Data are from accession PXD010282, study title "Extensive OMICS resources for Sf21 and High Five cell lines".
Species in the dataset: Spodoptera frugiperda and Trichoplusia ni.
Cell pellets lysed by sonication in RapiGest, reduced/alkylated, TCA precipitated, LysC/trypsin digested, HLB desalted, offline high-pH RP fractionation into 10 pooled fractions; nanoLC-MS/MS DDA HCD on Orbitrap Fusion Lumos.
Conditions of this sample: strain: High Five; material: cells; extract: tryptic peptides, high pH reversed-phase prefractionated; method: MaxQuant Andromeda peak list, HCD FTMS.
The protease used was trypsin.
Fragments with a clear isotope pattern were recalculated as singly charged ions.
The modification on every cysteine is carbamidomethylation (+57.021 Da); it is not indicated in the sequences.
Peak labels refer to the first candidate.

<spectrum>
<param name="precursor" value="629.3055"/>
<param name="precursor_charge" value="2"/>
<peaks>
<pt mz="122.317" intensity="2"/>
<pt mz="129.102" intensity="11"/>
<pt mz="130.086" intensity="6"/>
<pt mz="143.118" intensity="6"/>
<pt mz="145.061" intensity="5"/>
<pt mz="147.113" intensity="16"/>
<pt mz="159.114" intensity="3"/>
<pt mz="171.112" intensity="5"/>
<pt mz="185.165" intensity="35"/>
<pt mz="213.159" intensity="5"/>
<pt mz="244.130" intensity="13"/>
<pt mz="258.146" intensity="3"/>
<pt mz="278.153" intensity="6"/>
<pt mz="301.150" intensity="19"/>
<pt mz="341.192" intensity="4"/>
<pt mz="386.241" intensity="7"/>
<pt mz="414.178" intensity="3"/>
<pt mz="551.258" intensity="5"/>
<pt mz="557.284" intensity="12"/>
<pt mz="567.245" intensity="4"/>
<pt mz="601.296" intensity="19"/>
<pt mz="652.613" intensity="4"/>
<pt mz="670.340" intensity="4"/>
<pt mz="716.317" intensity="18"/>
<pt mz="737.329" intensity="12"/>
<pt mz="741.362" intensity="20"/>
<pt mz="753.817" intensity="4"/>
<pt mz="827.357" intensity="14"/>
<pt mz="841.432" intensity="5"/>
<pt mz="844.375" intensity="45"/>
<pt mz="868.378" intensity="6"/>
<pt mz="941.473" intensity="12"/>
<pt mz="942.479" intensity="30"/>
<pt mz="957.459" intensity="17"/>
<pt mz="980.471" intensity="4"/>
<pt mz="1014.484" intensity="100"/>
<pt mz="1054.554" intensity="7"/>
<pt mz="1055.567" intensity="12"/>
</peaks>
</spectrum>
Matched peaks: 129.102 -> y_1-H2O, 130.086 -> y_1-NH3, 143.118 -> internal-GI-CO, 145.061 -> b_2, 147.113 -> y_1, 171.112 -> internal-GI, 244.130 -> b_3, 278.153 -> y_2, 301.150 -> b_4, 414.178 -> y_6-NH3++, 557.284 -> y_9++, 601.296 -> y_4, 716.317 -> y_5, 827.357 -> y_6-NH3, 844.375 -> y_6, 957.459 -> y_7, 980.471 -> b_9, 1014.484 -> y_8
First choice: SGVGIQDHWMK 99%
Mods: none
Molecular formula: C55H84N16O16S
Monoisotopic mass: 1256.5972 Da
Mass error: -0.6 ppm
Explained intensity: 63%
Cleavages seen: 8 of 10
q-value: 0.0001